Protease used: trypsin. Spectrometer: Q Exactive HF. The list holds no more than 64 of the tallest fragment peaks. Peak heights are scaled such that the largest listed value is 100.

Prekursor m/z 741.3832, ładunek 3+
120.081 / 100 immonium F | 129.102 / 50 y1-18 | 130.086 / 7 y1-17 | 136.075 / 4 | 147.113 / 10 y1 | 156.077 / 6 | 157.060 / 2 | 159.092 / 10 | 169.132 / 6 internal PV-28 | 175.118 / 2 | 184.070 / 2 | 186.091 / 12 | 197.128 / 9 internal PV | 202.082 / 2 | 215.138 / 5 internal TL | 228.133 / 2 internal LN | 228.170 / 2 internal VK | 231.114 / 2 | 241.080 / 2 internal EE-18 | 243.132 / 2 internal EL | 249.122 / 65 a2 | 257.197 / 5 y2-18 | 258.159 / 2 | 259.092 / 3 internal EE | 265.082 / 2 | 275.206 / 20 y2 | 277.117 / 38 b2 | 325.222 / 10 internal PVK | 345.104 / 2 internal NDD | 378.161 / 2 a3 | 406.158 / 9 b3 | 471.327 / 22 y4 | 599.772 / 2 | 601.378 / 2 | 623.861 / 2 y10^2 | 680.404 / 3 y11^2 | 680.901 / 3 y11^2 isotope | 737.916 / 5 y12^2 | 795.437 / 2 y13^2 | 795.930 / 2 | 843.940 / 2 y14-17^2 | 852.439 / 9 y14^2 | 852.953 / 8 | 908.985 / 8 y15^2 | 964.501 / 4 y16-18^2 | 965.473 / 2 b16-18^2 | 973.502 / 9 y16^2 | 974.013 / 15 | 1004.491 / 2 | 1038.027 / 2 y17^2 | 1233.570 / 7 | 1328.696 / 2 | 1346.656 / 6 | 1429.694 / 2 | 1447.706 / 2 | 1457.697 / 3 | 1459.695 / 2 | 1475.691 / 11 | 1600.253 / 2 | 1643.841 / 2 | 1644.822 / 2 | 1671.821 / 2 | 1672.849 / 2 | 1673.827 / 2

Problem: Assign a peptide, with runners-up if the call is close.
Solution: FEELNDDLFRETLEPVKK
Probability: 0.99